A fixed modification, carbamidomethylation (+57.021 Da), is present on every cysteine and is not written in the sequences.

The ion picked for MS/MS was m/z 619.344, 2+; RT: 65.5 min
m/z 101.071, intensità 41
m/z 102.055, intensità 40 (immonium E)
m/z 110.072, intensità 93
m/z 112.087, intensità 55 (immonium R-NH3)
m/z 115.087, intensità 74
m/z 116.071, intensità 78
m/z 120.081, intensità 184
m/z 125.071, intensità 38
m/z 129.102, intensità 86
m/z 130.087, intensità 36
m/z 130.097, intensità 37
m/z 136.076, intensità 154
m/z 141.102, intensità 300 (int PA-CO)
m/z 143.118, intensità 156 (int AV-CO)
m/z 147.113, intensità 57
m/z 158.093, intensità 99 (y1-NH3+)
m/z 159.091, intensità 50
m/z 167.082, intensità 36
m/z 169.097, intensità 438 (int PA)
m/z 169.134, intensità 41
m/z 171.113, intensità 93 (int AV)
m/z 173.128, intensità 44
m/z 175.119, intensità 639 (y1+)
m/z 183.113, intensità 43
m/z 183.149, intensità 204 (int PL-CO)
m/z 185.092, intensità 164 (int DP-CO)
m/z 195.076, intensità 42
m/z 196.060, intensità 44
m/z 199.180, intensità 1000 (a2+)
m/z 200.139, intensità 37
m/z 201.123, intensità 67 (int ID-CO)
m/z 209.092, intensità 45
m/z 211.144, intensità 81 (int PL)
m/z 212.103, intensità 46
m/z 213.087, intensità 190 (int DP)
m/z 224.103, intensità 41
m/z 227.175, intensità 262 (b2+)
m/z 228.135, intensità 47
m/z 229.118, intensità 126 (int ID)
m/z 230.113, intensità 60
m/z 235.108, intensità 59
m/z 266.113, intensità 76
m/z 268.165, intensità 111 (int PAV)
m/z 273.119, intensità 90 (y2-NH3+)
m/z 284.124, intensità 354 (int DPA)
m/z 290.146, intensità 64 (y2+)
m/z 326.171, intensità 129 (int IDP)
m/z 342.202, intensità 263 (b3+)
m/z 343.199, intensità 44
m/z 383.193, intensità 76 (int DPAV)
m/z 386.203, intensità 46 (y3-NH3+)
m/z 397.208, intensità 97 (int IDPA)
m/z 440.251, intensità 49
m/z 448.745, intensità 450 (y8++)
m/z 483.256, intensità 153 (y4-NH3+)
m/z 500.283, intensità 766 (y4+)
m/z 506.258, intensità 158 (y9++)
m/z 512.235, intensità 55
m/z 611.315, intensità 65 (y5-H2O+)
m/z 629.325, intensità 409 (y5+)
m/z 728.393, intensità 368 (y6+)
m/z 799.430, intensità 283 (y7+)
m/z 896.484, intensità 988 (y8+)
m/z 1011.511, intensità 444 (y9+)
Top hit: LIDPAVEPLDR, near certain
Calculated monoisotopic mass: 1236.6714 Da
Bonds covered: 8 of 10
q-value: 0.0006
Source protein: Acetylcholine regulator unc-18, putative (bma-unc-18.2, A0A0H5S4G9)
Organism: Brugia malayi
Peptide ends: one end was not made by the enzyme

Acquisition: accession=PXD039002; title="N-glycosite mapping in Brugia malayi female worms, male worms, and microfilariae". Sample from Brugia malayi. Experimental condition: material: microfilariae; time: microfilariae; treatment: PNGase F deglycosylation in 18O water; extract: total tryptic peptides (no enrichment). The protease here was trypsin. The instrument was Q Exactive, and the fragmentation method was HCD.